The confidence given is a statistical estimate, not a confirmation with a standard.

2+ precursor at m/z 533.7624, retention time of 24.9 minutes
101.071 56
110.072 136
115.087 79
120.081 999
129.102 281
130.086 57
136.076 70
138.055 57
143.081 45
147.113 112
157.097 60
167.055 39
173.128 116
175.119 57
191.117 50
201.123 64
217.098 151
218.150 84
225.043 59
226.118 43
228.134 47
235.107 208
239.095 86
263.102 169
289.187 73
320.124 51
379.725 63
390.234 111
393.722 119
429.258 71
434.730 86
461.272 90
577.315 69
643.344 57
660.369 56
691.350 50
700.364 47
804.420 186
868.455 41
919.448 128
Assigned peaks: 120.08 imm(F); 129.10 y1-H2O+; 235.11 a2+; 804.42 y9+; 263.10 b2+; 919.45 y10+; 147.11 y1+; 390.23 y4+; 461.27 y5+; 218.15 y2+; 115.09 internal AA-CO; 289.19 y3+; 201.12 y2-NH3+; 643.34 y7-NH3+; 130.09 y1-NH3+; 660.37 y7+; 101.07 imm(Q); 320.12 b3+; 143.08 internal AA
Matches:
1. FDGSQAATAAK | 99%
Mods: none | Chemical formula: C45H71N13O17 | Calculated monoisotopic mass: 1065.5091 Da | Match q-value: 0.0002 | Neutral mass: 1065.510 Da | Order not fixed by the main ion series: Q5-A6

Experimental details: The biological material was derived from Drosophila melanogaster. Proteins were cut into peptides with trypsin. Instrument: Q Exactive (fragmentation by HCD).